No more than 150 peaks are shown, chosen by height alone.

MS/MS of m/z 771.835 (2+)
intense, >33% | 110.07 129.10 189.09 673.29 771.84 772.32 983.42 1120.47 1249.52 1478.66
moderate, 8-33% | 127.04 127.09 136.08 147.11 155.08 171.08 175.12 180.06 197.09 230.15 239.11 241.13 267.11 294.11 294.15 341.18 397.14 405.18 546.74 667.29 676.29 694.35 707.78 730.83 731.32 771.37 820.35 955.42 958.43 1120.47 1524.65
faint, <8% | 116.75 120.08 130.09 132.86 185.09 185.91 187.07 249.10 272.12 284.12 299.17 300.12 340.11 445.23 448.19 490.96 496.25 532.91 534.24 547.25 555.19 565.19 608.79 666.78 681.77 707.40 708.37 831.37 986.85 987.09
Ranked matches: {"TREGNDFYHEM[Oxidation]K": "99%"}
Modified residues: oxidation on M11
Chemical formula: C65H95N19O23S
Matched intensity: 40%
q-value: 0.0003
Peaks accounted for: 110.07 H immonium, 120.08 F immonium, 129.10 y1-18, 130.09 y1-17, 136.08 Y immonium, 147.11 y1, 230.15 y2-64, 241.13 b2-17, 294.15 y2, 405.18 y3-18, 496.25 y4-64, 673.29 b6, 771.84 prec(2+), 820.35 b7, 955.42 a8, 983.42 b8, 1120.47 b9, 1249.52 b10

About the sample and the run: Protein cleavage by trypsin. The mass spectrometer was Q Exactive. Where isotope peaks gave a fragment's charge, it was converted to its singly charged m/z.